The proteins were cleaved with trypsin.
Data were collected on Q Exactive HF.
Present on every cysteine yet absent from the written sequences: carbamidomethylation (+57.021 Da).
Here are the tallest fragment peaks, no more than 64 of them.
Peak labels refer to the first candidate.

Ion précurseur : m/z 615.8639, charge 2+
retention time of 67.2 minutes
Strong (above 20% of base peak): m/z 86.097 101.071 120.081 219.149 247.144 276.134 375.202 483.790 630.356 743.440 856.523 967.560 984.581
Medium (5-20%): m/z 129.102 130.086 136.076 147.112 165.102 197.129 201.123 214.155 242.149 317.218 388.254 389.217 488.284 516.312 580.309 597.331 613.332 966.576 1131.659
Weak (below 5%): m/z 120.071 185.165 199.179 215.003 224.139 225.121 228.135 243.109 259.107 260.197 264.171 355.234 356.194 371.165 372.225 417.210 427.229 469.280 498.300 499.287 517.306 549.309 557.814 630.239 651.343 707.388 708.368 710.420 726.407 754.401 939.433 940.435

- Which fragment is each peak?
  147.112 (y1); 260.197 (y2); 317.218 (y3); 388.254 (y4); 516.312 (y5); 630.356 (y6); 743.440 (y7); 372.225 (y7++); 856.523 (y8); 984.581 (y9); 1131.659 (y10); 247.144 (b2); 375.202 (b3); 488.284 (b4); 129.102 (y1-H2O); 130.086 (y1-NH3); 499.287 (y5-NH3); 613.332 (y6-NH3); 726.407 (y7-NH3); 967.560 (y9-NH3); 557.814 (y10-NH3++); 219.149 (a2); 214.155 (QL-CO internal); 228.135 (LN internal); 242.149 (QL internal); 243.109 (NQ internal); 276.134 (FQ internal); 355.234 (QLL internal); 356.194 (LNQ internal); 371.165 (NQAG internal); 389.217 (FQL internal); 427.229 (LNQA internal); 469.280 (QLLN internal); 86.097 (immonium L/I); 101.071 (immonium Q); 120.081 (immonium F)

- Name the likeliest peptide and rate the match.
  1. VFQLLNQAGIK, probability 99%